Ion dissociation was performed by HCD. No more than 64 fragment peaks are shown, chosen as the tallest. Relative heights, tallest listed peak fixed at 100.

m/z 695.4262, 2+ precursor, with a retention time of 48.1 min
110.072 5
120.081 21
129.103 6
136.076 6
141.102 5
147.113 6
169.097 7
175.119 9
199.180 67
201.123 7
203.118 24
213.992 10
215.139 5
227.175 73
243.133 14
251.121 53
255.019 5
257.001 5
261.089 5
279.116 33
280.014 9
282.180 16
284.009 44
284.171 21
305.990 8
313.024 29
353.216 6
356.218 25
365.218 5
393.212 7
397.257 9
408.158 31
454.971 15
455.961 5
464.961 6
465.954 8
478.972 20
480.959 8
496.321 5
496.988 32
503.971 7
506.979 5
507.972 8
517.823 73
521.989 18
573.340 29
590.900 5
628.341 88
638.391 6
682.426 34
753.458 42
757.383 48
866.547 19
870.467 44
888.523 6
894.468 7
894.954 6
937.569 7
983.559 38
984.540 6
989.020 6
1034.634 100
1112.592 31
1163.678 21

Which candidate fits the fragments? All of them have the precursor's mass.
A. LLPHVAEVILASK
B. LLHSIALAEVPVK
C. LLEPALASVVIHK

The peptide is LLEPALASVVIHK (C). Matched fragment ions of the b and y series: 3 for A, 3 for B and 13 for C.

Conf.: 0.99
Identified fragments: [(1034.63, "y10"), (517.82, "y10++"), (227.18, "b2"), (199.18, "a2"), (753.46, "y7"), (682.43, "y6"), (573.34, "y11-H2O++"), (356.22, "b3"), (284.17, "y2"), (1163.68, "y11"), (866.55, "y8"), (282.18, "int PAL"), (243.13, "int LE"), (397.26, "y3"), (937.57, "y9"), (169.10, "int PA"), (147.11, "y1"), (129.10, "y1-H2O"), (353.22, "int PALA"), (215.14, "int LE-CO"), (110.07, "immonium H"), (496.32, "y4"), (141.10, "int PA-CO")]